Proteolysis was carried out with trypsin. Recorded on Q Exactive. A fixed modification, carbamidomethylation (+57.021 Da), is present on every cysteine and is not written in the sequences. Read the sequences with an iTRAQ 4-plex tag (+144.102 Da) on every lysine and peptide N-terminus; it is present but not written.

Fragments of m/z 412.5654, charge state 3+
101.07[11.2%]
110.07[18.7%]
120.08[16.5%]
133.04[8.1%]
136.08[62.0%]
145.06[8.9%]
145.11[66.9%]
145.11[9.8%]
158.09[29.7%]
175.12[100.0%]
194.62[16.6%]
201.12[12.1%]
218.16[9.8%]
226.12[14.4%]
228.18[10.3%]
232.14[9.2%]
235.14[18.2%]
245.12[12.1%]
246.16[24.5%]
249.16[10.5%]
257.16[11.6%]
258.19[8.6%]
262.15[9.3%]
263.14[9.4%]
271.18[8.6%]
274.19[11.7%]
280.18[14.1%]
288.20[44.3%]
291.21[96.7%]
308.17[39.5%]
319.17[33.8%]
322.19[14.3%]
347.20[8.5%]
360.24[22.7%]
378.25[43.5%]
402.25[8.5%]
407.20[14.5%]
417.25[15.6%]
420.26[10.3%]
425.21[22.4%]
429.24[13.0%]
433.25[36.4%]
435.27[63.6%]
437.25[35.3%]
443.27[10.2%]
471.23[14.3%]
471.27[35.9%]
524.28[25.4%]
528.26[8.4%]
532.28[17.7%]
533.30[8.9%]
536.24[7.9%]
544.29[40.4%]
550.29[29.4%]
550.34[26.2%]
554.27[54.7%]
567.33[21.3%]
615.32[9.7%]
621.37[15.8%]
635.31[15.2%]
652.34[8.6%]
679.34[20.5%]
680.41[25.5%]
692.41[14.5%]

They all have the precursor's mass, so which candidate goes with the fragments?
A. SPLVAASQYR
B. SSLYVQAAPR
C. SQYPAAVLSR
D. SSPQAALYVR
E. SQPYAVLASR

Answer: D
Looking at matched b and y ions, we get 2 for A, 3 for B, 3 for C, 10 for D and 3 for E.

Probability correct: 0.99
Assignments:
175.12,y1+
145.11,whole tag
136.08,imm(Y)
544.29,b4+
437.25,y3+
319.17,b2+
158.09,y1-NH3+
550.34,y4+
621.37,y5+
692.41,y6+
274.19,y2+
257.16,y2-NH3+
101.07,imm(Q)
615.32,b5+
232.14,b1+
533.30,y4-NH3+